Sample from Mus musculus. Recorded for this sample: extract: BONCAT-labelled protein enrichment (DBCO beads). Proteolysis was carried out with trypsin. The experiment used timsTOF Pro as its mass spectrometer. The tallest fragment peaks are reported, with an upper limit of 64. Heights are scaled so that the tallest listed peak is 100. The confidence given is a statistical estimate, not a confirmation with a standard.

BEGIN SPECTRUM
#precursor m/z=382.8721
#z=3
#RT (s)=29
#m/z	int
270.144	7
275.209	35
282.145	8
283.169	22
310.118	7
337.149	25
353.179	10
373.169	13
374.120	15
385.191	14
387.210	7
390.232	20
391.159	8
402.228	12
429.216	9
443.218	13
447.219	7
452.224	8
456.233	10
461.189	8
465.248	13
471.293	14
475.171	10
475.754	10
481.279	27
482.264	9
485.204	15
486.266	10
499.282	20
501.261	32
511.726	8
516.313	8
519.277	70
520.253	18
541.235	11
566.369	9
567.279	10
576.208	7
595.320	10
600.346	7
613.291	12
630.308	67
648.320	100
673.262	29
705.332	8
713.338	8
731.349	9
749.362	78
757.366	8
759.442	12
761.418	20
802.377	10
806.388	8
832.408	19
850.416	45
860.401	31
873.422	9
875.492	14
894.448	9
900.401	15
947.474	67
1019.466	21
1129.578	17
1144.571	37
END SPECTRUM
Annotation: 648.320 y5, 749.362 y6, 519.277 y4, 630.308 y5-H2O, 947.474 y8, 850.416 y7, 275.209 y2, 501.261 y4-H2O, 481.279 b5-H2O, 390.232 y3, 499.282 b5, 832.408 y7-H2O, 374.120 internal-EED, 471.293 a5, 373.169 internal-EDK, 482.264 b5-NH3, 731.349 y6-H2O, 757.366 b7, 461.189 internal-TTEE, 270.144 internal-APT
Best candidate: KAPTTEEDKK
Probability correct: 99%
Modifications: none | Formula: C48H83N13O19 | Intensity explained: 54% | Backbone bonds with an ion: 7 of 9 | Protein: Eukaryotic translation initiation factor 3 subunit C (Eif3c, Q8R1B4) | Position in protein: 257-266 | Species: Mus musculus | Precursor neutral mass: 1145.594 Da